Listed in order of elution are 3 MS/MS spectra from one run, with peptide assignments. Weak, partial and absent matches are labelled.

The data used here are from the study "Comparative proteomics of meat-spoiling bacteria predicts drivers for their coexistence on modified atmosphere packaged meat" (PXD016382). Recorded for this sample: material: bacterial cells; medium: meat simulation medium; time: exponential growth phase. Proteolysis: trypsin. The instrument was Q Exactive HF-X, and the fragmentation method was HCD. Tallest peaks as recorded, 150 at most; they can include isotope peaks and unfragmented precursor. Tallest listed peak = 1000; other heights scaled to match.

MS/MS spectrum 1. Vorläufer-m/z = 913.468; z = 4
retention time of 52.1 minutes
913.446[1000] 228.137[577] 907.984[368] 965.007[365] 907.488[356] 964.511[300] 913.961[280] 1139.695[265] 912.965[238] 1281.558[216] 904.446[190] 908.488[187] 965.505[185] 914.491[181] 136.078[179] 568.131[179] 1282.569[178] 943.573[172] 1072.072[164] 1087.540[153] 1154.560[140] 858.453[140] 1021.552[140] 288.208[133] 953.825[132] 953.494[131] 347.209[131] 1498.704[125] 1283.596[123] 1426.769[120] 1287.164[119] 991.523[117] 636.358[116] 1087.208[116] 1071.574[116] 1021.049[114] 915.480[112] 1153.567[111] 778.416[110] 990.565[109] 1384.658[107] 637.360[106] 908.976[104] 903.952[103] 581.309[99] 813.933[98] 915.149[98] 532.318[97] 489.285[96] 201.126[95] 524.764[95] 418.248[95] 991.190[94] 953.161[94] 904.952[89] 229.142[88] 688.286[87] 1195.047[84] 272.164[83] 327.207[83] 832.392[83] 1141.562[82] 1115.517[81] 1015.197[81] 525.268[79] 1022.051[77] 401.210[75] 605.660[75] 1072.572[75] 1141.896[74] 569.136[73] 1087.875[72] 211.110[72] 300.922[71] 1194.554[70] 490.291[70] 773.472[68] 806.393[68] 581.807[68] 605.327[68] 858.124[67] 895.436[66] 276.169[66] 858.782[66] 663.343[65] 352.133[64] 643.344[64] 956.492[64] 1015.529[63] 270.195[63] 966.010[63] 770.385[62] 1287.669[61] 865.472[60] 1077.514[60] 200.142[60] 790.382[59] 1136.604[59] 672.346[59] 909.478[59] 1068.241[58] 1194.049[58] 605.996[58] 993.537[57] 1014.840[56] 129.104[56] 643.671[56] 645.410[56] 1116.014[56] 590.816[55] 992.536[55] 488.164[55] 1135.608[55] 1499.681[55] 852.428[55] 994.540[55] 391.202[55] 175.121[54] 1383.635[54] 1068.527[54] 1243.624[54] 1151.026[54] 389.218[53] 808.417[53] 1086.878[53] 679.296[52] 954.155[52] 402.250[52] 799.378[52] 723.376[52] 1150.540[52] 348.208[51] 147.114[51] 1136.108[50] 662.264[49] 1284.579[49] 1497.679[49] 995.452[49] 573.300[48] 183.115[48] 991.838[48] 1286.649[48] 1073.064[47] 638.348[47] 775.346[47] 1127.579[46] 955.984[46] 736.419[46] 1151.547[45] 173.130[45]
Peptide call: LNYGC[Carbamidomethyl]ALDGISNTQTINPTGLGKDEETRIDNLR at M+2, probability 80%; or LNYGC[Carbamidomethyl]ALDGISN[Deamidated]TQTINPTGLGKDEETRIDNLR at M+1, probability 20%
Ions assigned, taking the likeliest candidate: 136.078 Imm-Y, 175.121 y1, 200.142 a2, 211.110 b2-NH3, 228.137 b2, 229.142 b2 13C, 270.195 y2-H2O, 272.164 int. TGL, 288.208 y2, 391.202 b3, 402.250 y3, 573.300 y9++, 605.327 y16+++, 605.660 y16+++ 13C, 605.996 y16+++ 13C2, 643.344 y17+++, 662.264 b6-NH3, 679.296 b6, 723.376 y12++, 775.346 b7-NH3, 808.417 y14++, 858.124 y23+++, 858.453 y23+++ 13C, 858.782 y23+++ 13C2, 907.488 y16++, 907.984 y16++ 13C, 908.488 y16++ 13C2, 912.965 precursor++++, 953.161 y26+++, 953.494 y26+++ 13C, 953.825 y26+++ 13C2, 954.155 y26+++ 13C3, 955.984 y17-NH3++, 956.492 y17-NH3++ 13C, 964.511 y17++, 965.007 y17++ 13C, 965.505 y17++ 13C2, 966.010 y17++ 13C3, 1021.049 y18++, 1021.552 y18++ 13C, 1022.051 y18++ 13C2, 1071.574 y19++, 1072.072 y19++ 13C, 1072.572 y19++ 13C2, 1077.514 b10, 1086.878 y30+++, 1087.208 y30+++ 13C, 1087.540 y30+++ 13C2, 1087.875 y30+++ 13C3, 1127.579 y9-H2O, 1135.608 y20++, 1136.108 y20++ 13C, 1136.604 y20++ 13C2, 1243.624 b24-H2O++, 1286.649 y23++

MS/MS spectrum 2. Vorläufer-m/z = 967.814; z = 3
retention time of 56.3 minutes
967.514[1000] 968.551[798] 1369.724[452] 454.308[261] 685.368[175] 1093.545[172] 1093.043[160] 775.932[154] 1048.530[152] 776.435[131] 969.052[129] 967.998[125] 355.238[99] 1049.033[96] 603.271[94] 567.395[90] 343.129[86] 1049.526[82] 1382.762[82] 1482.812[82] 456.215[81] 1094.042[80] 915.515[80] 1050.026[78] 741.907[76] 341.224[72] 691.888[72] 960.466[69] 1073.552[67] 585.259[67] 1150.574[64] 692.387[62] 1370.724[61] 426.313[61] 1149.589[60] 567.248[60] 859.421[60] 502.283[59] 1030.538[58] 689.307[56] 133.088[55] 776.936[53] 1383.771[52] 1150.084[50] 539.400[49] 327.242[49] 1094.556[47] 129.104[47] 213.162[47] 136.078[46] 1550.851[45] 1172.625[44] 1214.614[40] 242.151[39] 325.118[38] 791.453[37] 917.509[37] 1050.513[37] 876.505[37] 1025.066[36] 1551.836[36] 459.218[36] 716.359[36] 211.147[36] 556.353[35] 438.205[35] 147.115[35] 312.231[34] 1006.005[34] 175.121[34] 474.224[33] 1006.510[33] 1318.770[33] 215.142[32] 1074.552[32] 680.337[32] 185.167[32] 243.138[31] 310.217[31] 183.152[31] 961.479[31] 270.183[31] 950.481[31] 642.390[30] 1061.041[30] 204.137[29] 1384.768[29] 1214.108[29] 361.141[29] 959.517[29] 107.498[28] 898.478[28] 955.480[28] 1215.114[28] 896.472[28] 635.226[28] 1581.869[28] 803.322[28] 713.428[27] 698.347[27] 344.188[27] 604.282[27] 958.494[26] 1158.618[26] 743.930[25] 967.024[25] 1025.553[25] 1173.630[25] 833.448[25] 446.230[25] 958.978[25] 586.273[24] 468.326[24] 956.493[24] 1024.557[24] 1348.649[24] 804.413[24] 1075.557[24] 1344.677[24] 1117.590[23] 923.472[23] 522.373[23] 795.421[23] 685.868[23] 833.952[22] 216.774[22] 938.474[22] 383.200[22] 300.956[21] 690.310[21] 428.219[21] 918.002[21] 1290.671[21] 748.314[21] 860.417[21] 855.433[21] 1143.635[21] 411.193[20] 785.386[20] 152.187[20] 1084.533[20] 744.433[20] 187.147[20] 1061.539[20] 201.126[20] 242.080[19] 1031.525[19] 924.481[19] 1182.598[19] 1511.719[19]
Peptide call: DGSTLEISSTDEDPAPIVLTGITEHM[Oxidation]R at M+1, probability 98%
Modifications: oxidation on M26
Ions assigned: 175.121 y1, 242.080 b3-H2O, 310.217 int. PIV, 343.129 b4-H2O, 344.188 int. TLE, 361.141 b4, 446.230 a5, 456.215 b5-H2O, 459.218 y3, 474.224 b5, 585.259 b6-H2O, 603.271 b6, 689.307 y5, 690.310 y5 13C, 691.888 y12++, 692.387 y12++ 13C, 698.347 b7-H2O, 716.359 b7, 743.930 y14-CH4SO++, 744.433 y14-CH4SO++ 13C, 775.932 y14++, 776.435 y14++ 13C, 776.936 y14++ 13C2, 785.386 b8-H2O, 795.421 y7-CH4SO, 833.448 y15++, 833.952 y15++ 13C, 859.421 y7, 860.417 y7 13C, 896.472 y8-CH4SO, 955.480 y17++, 960.466 y8, 1006.005 y18++, 1006.510 y18++ 13C, 1061.041 y20-CH4SO++, 1061.539 y20-CH4SO++ 13C, 1073.552 y9, 1074.552 y9 13C, 1075.557 y9 13C2, 1084.533 y20-NH3++, 1093.043 y20++, 1093.545 y20++ 13C, 1094.042 y20++ 13C2, 1117.590 y21-CH4SO++, 1149.589 y21++, 1150.084 y21++ 13C, 1172.625 y10, 1173.630 y10 13C, 1214.108 y22++, 1214.614 y22++ 13C, 1215.114 y22++ 13C2, 1318.770 y12-CH4SO, 1382.762 y12, 1383.771 y12 13C, 1384.768 y12 13C2, 1550.851 y14

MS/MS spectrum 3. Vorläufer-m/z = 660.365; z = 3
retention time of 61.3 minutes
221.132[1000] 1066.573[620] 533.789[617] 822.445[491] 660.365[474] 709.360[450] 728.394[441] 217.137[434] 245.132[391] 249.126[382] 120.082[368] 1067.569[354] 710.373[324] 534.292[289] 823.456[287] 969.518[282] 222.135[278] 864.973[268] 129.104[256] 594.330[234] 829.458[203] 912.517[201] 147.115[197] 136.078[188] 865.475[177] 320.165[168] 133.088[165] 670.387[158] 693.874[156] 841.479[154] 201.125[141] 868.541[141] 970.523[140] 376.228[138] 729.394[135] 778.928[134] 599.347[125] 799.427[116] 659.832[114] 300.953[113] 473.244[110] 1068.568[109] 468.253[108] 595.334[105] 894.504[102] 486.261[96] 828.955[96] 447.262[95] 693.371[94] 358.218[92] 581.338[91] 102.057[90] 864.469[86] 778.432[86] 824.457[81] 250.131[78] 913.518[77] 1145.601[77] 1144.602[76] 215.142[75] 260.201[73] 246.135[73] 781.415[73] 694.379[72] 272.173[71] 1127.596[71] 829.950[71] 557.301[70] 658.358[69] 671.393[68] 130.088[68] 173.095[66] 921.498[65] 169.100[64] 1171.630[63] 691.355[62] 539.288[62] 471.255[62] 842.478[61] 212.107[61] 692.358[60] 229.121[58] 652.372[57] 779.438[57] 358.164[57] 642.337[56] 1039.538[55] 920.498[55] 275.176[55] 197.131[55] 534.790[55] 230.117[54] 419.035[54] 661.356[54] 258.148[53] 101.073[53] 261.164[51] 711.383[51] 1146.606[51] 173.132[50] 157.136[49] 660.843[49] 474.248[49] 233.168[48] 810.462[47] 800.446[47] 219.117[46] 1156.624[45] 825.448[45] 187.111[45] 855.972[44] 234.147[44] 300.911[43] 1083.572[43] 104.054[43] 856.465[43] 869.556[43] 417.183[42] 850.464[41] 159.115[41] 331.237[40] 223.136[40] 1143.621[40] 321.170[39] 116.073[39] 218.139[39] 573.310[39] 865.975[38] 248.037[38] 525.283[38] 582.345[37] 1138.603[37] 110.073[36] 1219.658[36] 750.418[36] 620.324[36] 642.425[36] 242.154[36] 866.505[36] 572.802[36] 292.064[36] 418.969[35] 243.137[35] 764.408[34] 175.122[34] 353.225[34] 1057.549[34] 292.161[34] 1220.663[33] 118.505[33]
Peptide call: ELKDLEIAPFIDFATQK at M+1, probability 99%
Modifications: none
Ions assigned: 101.073 Imm-Q, 102.057 a1, 120.082 Imm-F, 129.104 y1-H2O, 130.088 y1-NH3, 147.115 y1, 169.100 int. AP, 173.095 int. AT, 201.125 int. DL-CO, 212.107 int. TQ-H2O, 215.142 a2, 217.137 int. PF-CO, 218.139 int. PF-CO 13C, 219.117 int. FA, 229.121 int. DL, 230.117 int. TQ, 233.168 int. FI-CO, 243.137 b2, 245.132 int. PF, 246.135 int. PF 13C, 258.148 y2-NH3, 261.164 int. FI, 275.176 y2, 320.165 int. FAT, 321.170 int. FAT 13C, 353.225 b3-H2O, 358.164 int. DLE, 358.218 y3-H2O, 376.228 y3, 447.262 y4, 468.253 b4-H2O, 471.255 int. DLEI, 473.244 int. PFID, 474.248 int. PFID 13C, 486.261 b4, 533.789 y9++, 534.292 y9++ 13C, 534.790 y9++ 13C2, 581.338 b5-H2O, 582.345 b5-H2O 13C, 594.330 y5, 595.334 y5 13C, 599.347 b5, 691.355 y6-H2O, 692.358 y6-H2O 13C, 709.360 y6, 710.373 b6-H2O, 711.383 b6-H2O 13C, 728.394 b6, 729.394 b6 13C, 822.445 y7, 841.479 b7, 842.478 b7 13C, 894.504 b8-H2O, 912.517 b8, 913.518 b8 13C, 969.518 y8, 970.523 y8 13C, 1066.573 y9, 1067.569 y9 13C, 1068.568 y9 13C2